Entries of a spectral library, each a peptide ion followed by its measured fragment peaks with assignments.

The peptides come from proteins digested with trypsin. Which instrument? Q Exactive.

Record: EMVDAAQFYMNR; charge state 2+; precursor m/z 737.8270
(102.056 13.1) <a1>
(104.053 10.4) <immonium M>
(110.072 13.3)
(112.087 4.5) <immonium R-NH3>
(120.081 17.1) <immonium F>
(129.102 27.3)
(130.065 9.8)
(136.076 19.5) <immonium Y>
(143.118 10.7)
(147.113 4.9)
(158.093 5.9) <y1-NH3>
(159.077 13.4) <int. DA-CO>
(159.092 38.5)
(167.082 42.2)
(169.097 6.1)
(175.119 39.9) <y1>
(185.092 67.9)
(187.071 12.2) <int. DA>
(187.108 18.0) <int. VD-CO>
(201.124 11.3)
(203.121 4.7)
(205.067 8.0)
(205.074 25.2)
(205.079 8.4)
(205.083 7.1)
(213.087 9.4)
(215.085 17.2)
(215.103 51.1) <int. VD>
(229.119 14.4)
(233.096 100.0) <a2>
(243.080 20.4) <b2-H2O>
(258.109 11.3) <int. DAA>
(261.090 67.7) <b2>
(272.136 5.0) <y2-NH3>
(274.118 8.3)
(286.140 57.1) <int. VDA>
(288.119 10.1)
(289.162 21.9) <y2>
(302.114 13.8)
(314.153 13.8)
(316.114 14.8)
(342.148 24.1) <b3-H2O>
(387.152 4.7)
(389.146 19.3)
(399.223 4.8)
(411.170 5.5)
(420.202 26.6) <y3>
(429.181 5.0)
(457.175 39.0) <b4-H2O>
(488.214 11.5)
(528.213 15.6) <b5-H2O>
(583.266 44.0) <y4>
(730.335 61.7) <y5>
(806.362 12.9)
(841.365 14.7) <y6-NH3>
(858.394 61.3) <y6>
(887.447 36.4)
(929.430 65.8) <y7>
(976.469 25.5)
(1000.469 53.7) <y8>
(1075.539 20.4)
(1098.467 5.1) <y9-NH3>
(1115.495 98.0) <y9>
(1214.562 41.7) <y10>
Confidence: high

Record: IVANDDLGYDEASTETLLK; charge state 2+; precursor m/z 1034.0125
(147.113 15.5) <y1>
(158.093 3.9) <int. AN-CO>
(169.061 5.3)
(171.113 6.0) <int. VA>
(183.113 4.5)
(185.165 100.0) <a2>
(186.088 22.7) <int. AN>
(213.160 84.6) <b2>
(229.119 5.5) <int. DL>
(230.077 19.0) <int. ND>
(239.176 3.9)
(260.197 22.3) <y2>
(284.088 5.0)
(284.197 16.8) <b3>
(285.156 4.7) <int. VAN>
(301.115 16.7) <int. AND>
(344.146 7.4) <int. DDL>
(345.104 18.1) <int. NDD>
(353.219 4.0)
(373.281 12.5) <y3>
(398.130 3.8)
(398.240 5.5) <b4>
(399.115 11.3)
(400.183 7.9) <int. VAND>
(401.167 6.7) <int. DDLG>
(416.141 32.2) <int. ANDD>
(441.162 4.8)
(458.188 6.7) <int. NDDL>
(466.194 4.4)
(474.329 27.8) <y4>
(480.173 4.6)
(484.204 7.2)
(494.188 3.7)
(496.241 6.3) <b5-NH3>
(501.231 8.2)
(512.199 9.9)
(513.268 6.5) <b5>
(514.251 3.9)
(515.210 9.6)
(529.226 9.2)
(569.220 3.8)
(583.272 7.6)
(593.257 6.8)
(603.371 10.2) <y5>
(610.284 3.9) <b6-H2O>
(611.267 13.0) <b6-NH3>
(625.283 4.9)
(628.294 13.9) <b6>
(704.420 15.8) <y6>
(791.452 24.3) <y7>
(862.489 24.8) <y8>
(971.478 3.8)
(973.521 4.1) <y9-H2O>
(991.532 22.4) <y9>
(1049.441 4.1)
(1106.559 42.1) <y10>
(1269.622 27.2) <y11>
(1308.628 5.5) <y12-H2O>
(1326.644 98.5) <y12>
(1439.727 20.9) <y13>
(1554.758 12.5) <y14>
(1669.781 10.8) <y15>
(1783.828 6.4) <y16>
(1854.862 9.4) <y17>
Confidence: high